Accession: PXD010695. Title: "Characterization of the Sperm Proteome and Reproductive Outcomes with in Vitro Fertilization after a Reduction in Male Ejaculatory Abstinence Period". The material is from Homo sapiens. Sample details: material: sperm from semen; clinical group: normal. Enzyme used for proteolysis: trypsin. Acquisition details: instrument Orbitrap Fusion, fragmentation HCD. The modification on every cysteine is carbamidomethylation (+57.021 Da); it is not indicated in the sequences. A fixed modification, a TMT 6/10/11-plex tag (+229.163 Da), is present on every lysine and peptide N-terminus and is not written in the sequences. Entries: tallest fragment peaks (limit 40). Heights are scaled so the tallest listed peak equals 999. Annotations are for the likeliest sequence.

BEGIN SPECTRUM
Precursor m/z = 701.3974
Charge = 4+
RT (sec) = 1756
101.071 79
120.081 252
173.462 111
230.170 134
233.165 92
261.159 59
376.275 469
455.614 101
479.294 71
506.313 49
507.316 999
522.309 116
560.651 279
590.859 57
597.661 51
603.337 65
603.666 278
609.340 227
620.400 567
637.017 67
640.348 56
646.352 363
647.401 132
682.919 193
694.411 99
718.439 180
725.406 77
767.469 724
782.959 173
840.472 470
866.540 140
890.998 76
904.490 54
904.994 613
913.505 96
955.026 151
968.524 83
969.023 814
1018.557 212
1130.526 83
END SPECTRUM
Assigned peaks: imm. Q = 101.071; imm. F = 120.081; intact tag = 230.170; int FL-28 = 233.165; int FL = 261.159; y1 = 376.275; b8^3+ = 455.614; b9^3+ = 479.294; y2 = 507.316; b10^3+ = 522.309; b11^3+ = 560.651; b6^2+ = 590.859; b12^3+ = 603.666; y3 = 620.400; b13^3+ = 646.352; b7^2+ = 647.401; b8^2+ = 682.919; b4 = 694.411; b9^2+ = 718.439; y4 = 767.469; b10^2+ = 782.959; b11^2+ = 840.472; y5 = 866.540; b12^2+ = 904.994; b13^2+ = 969.023; b14^2+ = 1018.557
Rank 1: LVHDKELAAEDEQVFLMK (0.99)
Calculated mass: 2801.5606 Da | Mass error: -0.0 ppm | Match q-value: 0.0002 | Protein: Cytoplasmic dynein 1 light intermediate chain 2 (DYNC1LI2, O43237) | Residues: 348-365 | Observed mass: 2801.560 Da